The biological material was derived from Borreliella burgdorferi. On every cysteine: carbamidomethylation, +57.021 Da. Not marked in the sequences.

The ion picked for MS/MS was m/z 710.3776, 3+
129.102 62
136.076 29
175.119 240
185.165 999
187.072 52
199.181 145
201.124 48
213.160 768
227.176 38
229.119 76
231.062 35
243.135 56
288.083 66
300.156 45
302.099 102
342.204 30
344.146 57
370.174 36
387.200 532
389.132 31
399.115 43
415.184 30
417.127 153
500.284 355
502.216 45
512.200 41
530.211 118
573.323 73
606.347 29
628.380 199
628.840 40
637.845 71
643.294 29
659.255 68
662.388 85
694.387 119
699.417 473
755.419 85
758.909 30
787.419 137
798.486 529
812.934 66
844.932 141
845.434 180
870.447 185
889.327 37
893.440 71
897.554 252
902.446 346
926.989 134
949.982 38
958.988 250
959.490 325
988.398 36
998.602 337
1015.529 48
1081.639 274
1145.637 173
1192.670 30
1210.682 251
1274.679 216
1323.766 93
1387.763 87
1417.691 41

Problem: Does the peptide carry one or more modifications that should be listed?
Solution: Yes, oxidation on M10.

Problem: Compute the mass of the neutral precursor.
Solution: Neutral mass: 2128.111 Da; formula: (m/z − 1.00728) × 3.

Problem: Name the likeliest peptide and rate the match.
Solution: VLIDDGELEM[Oxidation]TVVAKLPDR - 0.99

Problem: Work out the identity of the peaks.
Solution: 175.119 y1 | 185.165 a2 | 187.072 int GE | 199.181 int LI-CO | 201.124 int TV | 213.160 b2 | 227.176 int LI | 229.119 int ID | 231.062 int DD | 243.135 int EL | 288.083 int DDG | 300.156 int GEL | 302.099 int DGE | 342.204 int LID | 344.146 int IDD | 370.174 y3-NH3 | 387.200 y3 | 415.184 int DGEL | 417.127 int DDGE | 500.284 y4 | 573.323 y10²⁺ | 628.380 y5 | 628.840 y11-H2O²⁺ | 637.845 y11²⁺ | 662.388 y12-CH4SO²⁺ | 694.387 y12²⁺ | 699.417 y6 | 755.419 y14-CH4SO²⁺ | 758.909 y13²⁺ | 787.419 y14²⁺ | 798.486 y7 | 812.934 y15-CH4SO²⁺ | 844.932 y15²⁺ | 845.434 y15²⁺ isotope | 870.447 y16-CH4SO²⁺ | 893.440 y16-H2O²⁺ | 897.554 y8 | 902.446 y16²⁺ | 926.989 y17-CH4SO²⁺ | 949.982 y17-H2O²⁺ | 958.988 y17²⁺ | 959.490 y17²⁺ isotope | 998.602 y9 | 1015.529 y18²⁺ | 1081.639 y10-CH4SO | 1145.637 y10 | 1210.682 y11-CH4SO | 1274.679 y11 | 1323.766 y12-CH4SO | 1387.763 y12

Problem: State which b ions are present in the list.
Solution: b2.